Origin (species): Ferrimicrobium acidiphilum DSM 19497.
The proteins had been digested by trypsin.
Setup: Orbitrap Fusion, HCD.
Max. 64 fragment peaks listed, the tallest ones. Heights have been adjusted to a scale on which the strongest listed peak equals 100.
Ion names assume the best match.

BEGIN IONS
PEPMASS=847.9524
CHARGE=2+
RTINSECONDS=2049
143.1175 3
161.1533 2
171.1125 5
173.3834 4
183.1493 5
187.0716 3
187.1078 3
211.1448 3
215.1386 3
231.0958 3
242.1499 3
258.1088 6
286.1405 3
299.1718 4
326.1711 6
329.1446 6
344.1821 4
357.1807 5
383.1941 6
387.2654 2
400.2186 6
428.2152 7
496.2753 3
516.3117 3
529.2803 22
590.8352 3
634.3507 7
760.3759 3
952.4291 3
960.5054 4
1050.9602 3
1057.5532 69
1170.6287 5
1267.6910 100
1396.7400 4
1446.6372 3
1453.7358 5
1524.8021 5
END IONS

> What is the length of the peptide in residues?
The peptide is 16 residues long.

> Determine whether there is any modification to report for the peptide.
Yes (deamidation on Q11 and deamidation on Q13).

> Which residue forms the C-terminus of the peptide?
It is arginine (R).

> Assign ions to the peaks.
387.2654 = y3 +IVR, 516.3117 = y4 +Q[Deamidated], 760.3759 = y6 +Q[Deamidated]D, 960.5054 = y8 +LS, 1057.5532 = y9 +P, 529.2803 = y9²⁺, 1170.6287 = y10 +L, 1267.6910 = y11 +P, 634.3507 = y11²⁺, 1396.7400 = y12 +E, 1453.7358 = y13 +G, 1524.8021 = y14 +A, 171.1125 = b2 +VA, 242.1499 = b3 +A, 299.1718 = b4 +G, 428.2152 = b5 +E, 143.1175 = a2, 400.2186 = a5, 183.1493 = PL-CO internal, 187.0716 = GE internal, 211.1448 = PL internal, 258.1088 = AGE internal, 329.1446 = AAGE internal

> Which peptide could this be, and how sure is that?
1. VAAGEPLPLSQ[Deamidated]DQ[Deamidated]IVR (probable, 95%)

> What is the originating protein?
biotin carboxylase (accA1, A0A0D8FYI1), residues 314 to 329.

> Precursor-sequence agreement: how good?
+0.9 ppm, based on a calculated m/z of 847.9516.

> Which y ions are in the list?
y3, y4, y6, y8, y9, y10, y11, y12, y13 and y14.